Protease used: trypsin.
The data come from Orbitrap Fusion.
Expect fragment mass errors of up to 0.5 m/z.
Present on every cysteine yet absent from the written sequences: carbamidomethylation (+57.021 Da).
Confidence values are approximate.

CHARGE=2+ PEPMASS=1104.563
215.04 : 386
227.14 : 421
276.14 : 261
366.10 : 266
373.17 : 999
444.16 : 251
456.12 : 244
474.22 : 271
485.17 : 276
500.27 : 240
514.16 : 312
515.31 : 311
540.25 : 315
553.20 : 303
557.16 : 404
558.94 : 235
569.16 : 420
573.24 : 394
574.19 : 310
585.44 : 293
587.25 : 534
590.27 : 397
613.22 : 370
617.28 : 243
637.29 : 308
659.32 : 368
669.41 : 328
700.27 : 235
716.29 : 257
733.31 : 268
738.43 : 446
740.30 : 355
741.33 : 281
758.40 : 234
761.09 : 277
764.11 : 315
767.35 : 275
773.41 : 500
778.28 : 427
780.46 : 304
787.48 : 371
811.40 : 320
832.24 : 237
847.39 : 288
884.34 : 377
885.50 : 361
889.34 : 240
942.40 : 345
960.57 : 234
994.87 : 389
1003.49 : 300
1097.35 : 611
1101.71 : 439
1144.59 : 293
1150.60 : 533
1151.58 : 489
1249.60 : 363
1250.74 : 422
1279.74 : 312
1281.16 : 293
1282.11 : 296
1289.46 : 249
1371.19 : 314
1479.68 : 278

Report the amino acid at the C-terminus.
It is lysine (K).

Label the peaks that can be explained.
276.14 = y2, 373.17 = y3, 444.16 = b4-H2O, 474.22 = y4, 573.24 = b5-NH3, 587.25 = y5, 590.27 = b5, 716.29 = y6, 758.40 = b7-NH3, 773.41 = y7, 942.40 = b9-NH3, 1003.49 = y9, 1150.60 = y10, 1151.58 = y10 13C, 1249.60 = y11

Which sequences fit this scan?
IFSNQNAALVFTEGELTPEK (99%)

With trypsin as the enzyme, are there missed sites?
Count: 0.

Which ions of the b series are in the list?
b5.

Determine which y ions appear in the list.
y2, y3, y4, y5, y6, y7, y9, y10 and y11.